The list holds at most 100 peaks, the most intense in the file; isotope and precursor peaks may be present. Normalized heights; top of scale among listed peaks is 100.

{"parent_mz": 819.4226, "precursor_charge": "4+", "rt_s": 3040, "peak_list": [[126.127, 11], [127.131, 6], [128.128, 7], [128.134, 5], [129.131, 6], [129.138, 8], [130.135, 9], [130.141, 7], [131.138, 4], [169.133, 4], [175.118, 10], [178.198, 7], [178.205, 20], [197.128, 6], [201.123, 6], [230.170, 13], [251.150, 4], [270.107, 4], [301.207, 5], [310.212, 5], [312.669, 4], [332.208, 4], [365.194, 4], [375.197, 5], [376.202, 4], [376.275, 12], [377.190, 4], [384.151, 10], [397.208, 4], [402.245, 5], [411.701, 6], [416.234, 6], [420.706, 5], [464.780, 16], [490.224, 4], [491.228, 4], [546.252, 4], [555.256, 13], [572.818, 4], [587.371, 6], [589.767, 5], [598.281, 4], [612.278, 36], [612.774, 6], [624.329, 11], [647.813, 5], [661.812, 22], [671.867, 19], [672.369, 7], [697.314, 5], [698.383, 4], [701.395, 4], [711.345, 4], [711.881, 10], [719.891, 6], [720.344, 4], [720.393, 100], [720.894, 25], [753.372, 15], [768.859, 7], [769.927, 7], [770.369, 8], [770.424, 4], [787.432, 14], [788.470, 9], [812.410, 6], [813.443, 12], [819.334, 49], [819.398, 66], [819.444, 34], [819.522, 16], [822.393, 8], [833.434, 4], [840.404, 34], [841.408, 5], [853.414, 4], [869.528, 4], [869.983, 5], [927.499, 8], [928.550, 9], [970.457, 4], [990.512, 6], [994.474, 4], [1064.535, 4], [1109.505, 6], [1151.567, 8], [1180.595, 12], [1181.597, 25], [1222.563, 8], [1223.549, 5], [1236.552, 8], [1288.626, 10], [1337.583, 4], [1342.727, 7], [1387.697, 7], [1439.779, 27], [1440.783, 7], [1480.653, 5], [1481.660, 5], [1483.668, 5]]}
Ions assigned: 376.275 (y1); 587.371 (y3); 928.550 (y6); 464.780 (y6^2); 572.818 (y8^2); 1342.727 (y10); 671.867 (y10^2); 1439.779 (y11); 720.393 (y11^2); 769.927 (y12^2); 813.443 (y13^2); 869.983 (y14^2); 927.499 (y15^2); 301.207 (b1); 624.329 (b4); 312.669 (b4^2); 753.372 (b5); 377.190 (b5^2); 840.404 (b6); 420.706 (b6^2); 994.474 (b8); 1109.505 (b9); 555.256 (b9^2); 1223.549 (b10); 612.278 (b10^2); 661.812 (b11^2); 711.345 (b12^2); 768.859 (b13^2); 711.881 (y11-NH3^2); 822.393 (b6-H2O); 411.701 (b6-H2O^2); 546.252 (b9-H2O^2); 812.410 (a6); 169.133 (int. VP-CO); 197.128 (int. VP); 201.123 (int. IS); 270.107 (int. PGN[+0.9840]); 384.151 (int. PGN[+0.9840]N); 397.208 (int. PPTT); 230.170 (cleaved tag); 126.127 (reporter ion); 127.131 (reporter ion); 128.128 (reporter ion); 128.134 (reporter ion); 129.131 (reporter ion); 129.138 (reporter ion); 130.135 (reporter ion); 130.141 (reporter ion); 131.138 (reporter ion); 612.774 (b10^2 13C); 672.369 (y10^2 13C); 720.894 (y11^2 13C); 770.424 (y12^2 13C); 841.408 (b6 13C); 1440.783 (y11 13C)
Interpretation: [+229.1629]-AAHDESPGN[+0.9840]NVVDISVPPTTDGQRPNK[+229.1629]
Estimated confidence: very strong, 98%
Intensity explained: 58% | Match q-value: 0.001 | Protein: Ras-related protein Rab-11B (Rab11b, P46638) | Location: 185-211 | Species: Mus musculus | Neutral mass: 3273.661 Da | Stretches of unproven order: A2-D4, P7-G8, P18-T19, T20-D21, G22-R24, P25-N26

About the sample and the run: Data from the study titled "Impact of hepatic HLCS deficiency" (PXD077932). The sample was sourced from Mus musculus. The sample: run type: fraction series; material: liver; genotype: Hlcs floxed; time: 24 h fasted; tmt mix: eGFP-injected control and iCre-injected Hlcs liver knockout; fraction: 20. The digest was prepared with trypsin. Note that the data were acquired on Orbitrap Fusion Lumos with HCD fragmentation.